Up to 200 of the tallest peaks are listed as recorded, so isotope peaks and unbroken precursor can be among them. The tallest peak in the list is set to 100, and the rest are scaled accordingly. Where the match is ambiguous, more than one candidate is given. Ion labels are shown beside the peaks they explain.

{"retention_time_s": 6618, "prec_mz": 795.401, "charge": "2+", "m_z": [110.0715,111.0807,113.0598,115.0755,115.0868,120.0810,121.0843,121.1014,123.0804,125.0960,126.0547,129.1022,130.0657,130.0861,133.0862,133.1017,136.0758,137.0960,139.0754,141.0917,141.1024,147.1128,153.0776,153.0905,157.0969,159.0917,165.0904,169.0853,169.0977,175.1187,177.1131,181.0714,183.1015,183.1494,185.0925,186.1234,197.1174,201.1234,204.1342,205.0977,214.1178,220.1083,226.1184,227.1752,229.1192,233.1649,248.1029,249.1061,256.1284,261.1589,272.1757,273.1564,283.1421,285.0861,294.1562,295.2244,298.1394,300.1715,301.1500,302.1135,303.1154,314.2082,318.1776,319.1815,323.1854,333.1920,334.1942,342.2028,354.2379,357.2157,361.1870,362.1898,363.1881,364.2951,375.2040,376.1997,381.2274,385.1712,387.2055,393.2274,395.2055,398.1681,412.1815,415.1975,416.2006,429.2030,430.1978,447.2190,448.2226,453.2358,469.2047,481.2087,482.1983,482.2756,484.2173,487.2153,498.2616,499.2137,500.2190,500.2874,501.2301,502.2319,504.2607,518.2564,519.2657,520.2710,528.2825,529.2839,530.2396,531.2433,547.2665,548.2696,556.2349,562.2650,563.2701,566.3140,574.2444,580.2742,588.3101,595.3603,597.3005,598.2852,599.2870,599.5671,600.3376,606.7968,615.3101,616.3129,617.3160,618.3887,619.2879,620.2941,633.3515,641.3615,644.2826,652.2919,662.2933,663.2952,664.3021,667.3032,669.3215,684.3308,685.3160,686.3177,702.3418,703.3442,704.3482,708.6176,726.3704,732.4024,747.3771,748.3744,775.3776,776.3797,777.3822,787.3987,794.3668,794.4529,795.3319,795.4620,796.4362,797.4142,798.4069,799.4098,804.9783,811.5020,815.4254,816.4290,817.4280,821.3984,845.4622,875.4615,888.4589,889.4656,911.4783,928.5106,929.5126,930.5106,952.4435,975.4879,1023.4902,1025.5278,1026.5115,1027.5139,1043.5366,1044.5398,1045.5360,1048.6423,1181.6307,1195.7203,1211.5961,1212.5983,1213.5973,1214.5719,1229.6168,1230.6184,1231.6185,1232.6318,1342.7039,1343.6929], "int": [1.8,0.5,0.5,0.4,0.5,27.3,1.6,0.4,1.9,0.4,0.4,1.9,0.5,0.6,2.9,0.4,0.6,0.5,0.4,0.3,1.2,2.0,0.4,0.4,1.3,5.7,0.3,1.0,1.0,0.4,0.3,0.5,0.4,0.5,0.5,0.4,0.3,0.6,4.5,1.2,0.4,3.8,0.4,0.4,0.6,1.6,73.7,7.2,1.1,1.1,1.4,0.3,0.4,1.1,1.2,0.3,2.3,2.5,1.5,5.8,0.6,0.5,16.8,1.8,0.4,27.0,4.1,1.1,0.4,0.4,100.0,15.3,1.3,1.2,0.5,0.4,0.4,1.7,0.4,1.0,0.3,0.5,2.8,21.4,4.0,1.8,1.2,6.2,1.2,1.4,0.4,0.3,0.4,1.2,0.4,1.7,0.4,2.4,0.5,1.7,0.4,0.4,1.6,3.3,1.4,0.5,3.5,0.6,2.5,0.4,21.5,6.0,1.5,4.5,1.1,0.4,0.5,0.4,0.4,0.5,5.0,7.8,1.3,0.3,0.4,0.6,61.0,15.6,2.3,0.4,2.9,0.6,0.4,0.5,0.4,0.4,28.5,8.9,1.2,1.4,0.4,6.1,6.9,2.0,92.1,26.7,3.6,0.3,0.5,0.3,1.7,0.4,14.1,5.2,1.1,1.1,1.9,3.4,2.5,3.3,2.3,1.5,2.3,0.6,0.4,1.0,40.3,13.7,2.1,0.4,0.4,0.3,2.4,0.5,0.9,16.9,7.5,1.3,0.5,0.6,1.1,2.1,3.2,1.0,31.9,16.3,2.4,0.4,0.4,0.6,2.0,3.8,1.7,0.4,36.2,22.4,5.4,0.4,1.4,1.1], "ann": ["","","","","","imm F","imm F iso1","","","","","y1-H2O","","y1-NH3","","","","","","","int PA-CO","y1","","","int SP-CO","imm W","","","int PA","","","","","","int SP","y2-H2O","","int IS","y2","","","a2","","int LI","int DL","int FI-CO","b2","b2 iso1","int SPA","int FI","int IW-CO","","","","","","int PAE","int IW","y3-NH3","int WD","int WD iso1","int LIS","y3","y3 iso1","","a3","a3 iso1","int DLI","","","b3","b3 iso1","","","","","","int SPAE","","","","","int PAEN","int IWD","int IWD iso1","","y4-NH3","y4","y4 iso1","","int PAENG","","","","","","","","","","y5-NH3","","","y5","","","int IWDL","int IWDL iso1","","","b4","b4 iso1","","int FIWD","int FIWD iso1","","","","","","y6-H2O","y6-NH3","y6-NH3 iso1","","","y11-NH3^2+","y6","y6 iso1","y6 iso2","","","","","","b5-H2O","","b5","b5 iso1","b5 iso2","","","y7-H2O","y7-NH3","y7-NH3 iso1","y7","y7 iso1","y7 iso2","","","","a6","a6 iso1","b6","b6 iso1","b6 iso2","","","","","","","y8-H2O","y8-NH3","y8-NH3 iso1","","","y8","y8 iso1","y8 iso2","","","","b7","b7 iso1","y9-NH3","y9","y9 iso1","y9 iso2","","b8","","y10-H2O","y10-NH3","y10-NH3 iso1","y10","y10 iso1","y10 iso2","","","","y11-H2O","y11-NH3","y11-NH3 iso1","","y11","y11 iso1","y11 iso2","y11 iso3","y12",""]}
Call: [Carbamyl]-GFIWDLISPAENGK
Posterior probability: 99%
Modified residues: carbamylation on the N-terminus
Monoisotopic mass: 1588.7886 Da
Explained intensity: 92%
Bond coverage: 12 of 13
Protein match: Chromodomain-helicase-DNA-binding protein 8 (CHD8, Q9HCK8)
Location: 1502-1515
Protein's organism: Homo sapiens
Precursor neutral mass: 1588.787 Da

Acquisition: Species of origin: Homo sapiens. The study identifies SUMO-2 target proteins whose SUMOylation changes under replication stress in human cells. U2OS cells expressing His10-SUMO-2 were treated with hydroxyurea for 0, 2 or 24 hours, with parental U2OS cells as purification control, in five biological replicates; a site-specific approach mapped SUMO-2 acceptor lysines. Sample conditions: strain: U2OS; treatment: hydroxyurea; time: 2 h; extract: His10-SUMO-2 conjugate purification (denaturing). Protease for the digest: trypsin. Dissociation method: HCD.